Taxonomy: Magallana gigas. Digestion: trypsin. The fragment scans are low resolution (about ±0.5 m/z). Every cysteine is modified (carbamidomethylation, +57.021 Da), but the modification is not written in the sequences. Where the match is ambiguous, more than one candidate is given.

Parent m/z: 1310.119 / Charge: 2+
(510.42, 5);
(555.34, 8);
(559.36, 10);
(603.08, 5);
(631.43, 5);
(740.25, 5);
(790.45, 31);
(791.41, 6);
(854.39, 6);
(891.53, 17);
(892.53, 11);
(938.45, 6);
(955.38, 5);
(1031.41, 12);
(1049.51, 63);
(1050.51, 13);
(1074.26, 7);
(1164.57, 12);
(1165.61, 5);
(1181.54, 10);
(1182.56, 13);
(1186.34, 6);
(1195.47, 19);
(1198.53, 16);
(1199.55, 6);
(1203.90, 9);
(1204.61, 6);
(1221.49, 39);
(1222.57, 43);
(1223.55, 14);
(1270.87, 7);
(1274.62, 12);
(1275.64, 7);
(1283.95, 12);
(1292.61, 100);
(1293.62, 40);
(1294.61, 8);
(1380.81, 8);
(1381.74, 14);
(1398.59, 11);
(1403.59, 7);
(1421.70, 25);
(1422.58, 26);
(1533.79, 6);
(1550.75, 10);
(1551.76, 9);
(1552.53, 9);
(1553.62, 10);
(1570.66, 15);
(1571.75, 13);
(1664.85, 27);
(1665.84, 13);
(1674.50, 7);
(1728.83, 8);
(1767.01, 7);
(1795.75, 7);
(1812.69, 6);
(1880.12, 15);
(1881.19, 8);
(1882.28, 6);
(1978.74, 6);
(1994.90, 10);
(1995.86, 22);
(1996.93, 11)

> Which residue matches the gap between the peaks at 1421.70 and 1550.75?
With a residue mass of 129.04, glutamate (E) matches the gap of 129.05.

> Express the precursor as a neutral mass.
2618.223 Da, found by subtracting 1.00728 from the m/z and multiplying the difference by 2.

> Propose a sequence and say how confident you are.
LVQDVANNTNEEAGDGTTCATVLAR
ID confidence: very high
Lower-ranked matches: none

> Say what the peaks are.
y5 = 559.36; y7 = 790.45; y8 = 891.53; y10 = 1049.51; y11 = 1164.57; y12 = 1221.49; y13 = 1292.61; y14 = 1421.70; y15 = 1550.75; y16 = 1664.85; y23^2+ = 1203.90; b5 = 555.34; b7 = 740.25; b8 = 854.39; b9 = 955.38; b11 = 1198.53; b13 = 1398.59; b15 = 1570.66; b17 = 1728.83; y13-H2O = 1274.62; y14-H2O = 1403.59; y15-NH3 = 1533.79; b9-NH3 = 938.45; b11-NH3 = 1181.54; b15-NH3 = 1553.62; b18-NH3 = 1812.69; y7 isotope = 791.41; y8 isotope = 892.53; y10 isotope = 1050.51; y11 isotope = 1165.61; b11 isotope = 1199.55; y13 isotope = 1293.62; y14 isotope = 1422.58; y15 isotope = 1551.76; b15 isotope = 1571.75; y16 isotope = 1665.84

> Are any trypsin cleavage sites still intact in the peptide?
None present.